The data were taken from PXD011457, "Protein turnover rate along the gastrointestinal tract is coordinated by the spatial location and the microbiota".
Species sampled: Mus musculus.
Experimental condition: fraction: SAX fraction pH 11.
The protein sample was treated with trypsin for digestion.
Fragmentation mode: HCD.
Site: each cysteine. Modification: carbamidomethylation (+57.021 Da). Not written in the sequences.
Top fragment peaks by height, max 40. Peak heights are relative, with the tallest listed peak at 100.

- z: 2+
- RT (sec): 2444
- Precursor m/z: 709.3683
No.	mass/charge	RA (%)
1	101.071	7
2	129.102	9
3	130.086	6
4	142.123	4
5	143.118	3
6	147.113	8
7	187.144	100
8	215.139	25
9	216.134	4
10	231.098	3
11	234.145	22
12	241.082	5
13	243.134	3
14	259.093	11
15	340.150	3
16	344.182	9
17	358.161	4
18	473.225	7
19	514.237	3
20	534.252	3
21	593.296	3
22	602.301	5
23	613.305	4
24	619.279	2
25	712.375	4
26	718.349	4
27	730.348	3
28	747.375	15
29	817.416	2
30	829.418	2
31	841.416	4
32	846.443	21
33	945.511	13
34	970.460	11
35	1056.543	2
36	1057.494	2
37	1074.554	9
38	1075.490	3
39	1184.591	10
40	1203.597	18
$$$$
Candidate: TIEEVVGRANDSK
How sure: confident, 99%
Modified residues: none
Calculated mass: 1416.7209 Da
Precursor error: +0.8 ppm
Share of listed intensity explained: 86%
Bonds covered: 8 of 12
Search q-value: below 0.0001
Species: Mus musculus
Observed mass: 1416.722 Da
Ions assigned:
ion	m/z
a2	187.144
b2	215.139
y2	234.145
y8	846.443
y11	1203.597
y7	747.375
y9	945.511
int(EE)	259.093
b11	1184.591
y10	1074.554
y1-H2O	129.102
b3	344.182
y1	147.113
b4	473.225
y1-NH3	130.086
y11++	602.301
int(EE-H2O)	241.082
int(EEV)	358.161
y2-H2O	216.134
int(EE-CO)	231.098
y5	534.252
y11-H2O++	593.296
int(IE)	243.134
int(EEV-H2O)	340.150
y7-NH3	730.348
y10-H2O	1056.543
y8-NH3	829.418